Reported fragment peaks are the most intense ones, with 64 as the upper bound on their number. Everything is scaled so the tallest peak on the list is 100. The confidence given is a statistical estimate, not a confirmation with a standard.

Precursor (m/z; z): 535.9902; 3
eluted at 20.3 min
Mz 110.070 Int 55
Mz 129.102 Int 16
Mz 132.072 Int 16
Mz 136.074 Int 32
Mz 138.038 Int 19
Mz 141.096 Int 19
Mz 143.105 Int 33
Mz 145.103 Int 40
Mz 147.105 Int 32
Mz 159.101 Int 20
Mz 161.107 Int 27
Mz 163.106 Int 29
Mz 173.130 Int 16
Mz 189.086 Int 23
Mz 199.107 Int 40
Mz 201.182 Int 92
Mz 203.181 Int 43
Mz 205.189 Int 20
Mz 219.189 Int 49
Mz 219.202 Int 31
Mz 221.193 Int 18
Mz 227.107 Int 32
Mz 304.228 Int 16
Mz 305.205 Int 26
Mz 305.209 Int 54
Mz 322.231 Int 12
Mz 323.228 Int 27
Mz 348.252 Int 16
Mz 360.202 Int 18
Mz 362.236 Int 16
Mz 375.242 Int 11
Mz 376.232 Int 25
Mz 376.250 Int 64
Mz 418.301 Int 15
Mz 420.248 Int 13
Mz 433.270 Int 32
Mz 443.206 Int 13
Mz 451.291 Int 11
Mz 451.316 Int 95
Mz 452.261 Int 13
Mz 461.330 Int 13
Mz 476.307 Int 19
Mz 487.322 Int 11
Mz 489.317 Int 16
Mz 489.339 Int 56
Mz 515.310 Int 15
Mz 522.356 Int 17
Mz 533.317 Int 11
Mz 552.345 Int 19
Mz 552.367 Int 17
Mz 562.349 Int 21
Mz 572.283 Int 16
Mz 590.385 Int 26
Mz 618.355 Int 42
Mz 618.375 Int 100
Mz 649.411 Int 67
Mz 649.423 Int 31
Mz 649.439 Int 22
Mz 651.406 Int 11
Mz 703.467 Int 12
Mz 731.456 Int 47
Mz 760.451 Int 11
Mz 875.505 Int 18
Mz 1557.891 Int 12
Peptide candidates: {"[iTRAQ8plex]-ALEIPEPTK[iTRAQ8plex]": "99%"}
Elemental formula: C59[13C]14H124N16[15N]2O21 | Calculated mass: 1604.9599 Da | Error: -6.9 ppm | Intensity explained: 28% | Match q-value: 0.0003 | Order taken from the database: P5-E6
Fragment assignments: a1 348.252, b1 376.250, y1 451.316, a2 461.330, b2 489.339, y2 552.367, a3 590.385, b3 618.375, y3 649.423, a4 703.467, b4 731.456, y4-H2O 760.451, y5 875.505

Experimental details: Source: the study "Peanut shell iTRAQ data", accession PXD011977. Sampled organism(s): Arachis hypogaea. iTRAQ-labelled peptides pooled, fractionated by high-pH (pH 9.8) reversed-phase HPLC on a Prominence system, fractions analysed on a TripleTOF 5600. Sample details: run type: fraction series; material: shell; extract: high-pH reversed-phase peptide fraction; itraq channels: mixed treatment conditions. Protease used: trypsin. The mass spectrometer was TripleTOF 5600.